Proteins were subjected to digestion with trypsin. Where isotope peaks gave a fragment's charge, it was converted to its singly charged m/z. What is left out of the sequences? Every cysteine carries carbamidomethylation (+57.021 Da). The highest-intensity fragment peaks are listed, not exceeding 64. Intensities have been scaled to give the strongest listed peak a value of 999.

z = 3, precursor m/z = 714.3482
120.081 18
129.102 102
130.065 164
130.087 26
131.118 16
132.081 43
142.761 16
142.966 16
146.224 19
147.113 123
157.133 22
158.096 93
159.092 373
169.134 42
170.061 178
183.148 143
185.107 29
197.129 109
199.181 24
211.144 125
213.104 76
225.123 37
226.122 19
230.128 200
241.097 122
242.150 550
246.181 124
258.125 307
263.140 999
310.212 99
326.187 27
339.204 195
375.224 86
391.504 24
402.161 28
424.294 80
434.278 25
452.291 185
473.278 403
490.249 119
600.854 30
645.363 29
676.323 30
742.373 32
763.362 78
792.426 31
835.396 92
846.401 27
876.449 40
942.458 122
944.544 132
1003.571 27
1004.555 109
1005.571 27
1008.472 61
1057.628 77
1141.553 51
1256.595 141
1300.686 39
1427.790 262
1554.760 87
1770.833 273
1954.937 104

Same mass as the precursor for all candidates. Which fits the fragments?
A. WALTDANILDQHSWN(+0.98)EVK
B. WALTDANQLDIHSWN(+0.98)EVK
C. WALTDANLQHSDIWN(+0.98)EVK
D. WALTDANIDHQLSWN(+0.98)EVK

Choice D (WALTDANIDHQLSWN(+0.98)EVK).

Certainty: confident, 99%
Matched peaks: 129.102 is y_1-H2O+ | 130.087 is y_1-NH3+ | 147.113 is y_1+ | 159.092 is immonium W | 230.128 is a_2+ | 246.181 is y_2+ | 258.125 is b_2+ | 375.224 is y_3+ | 402.161 is int TDAN | 490.249 is y_4+ | 676.323 is y_5+ | 742.373 is y_12++ | 763.362 is y_6+ | 835.396 is y_14++ | 876.449 is y_7+ | 942.458 is y_16++ | 1141.553 is y_9+ | 1256.595 is y_10+ | 1554.760 is y_13+ | 1770.833 is y_15+ | 1954.937 is y_17+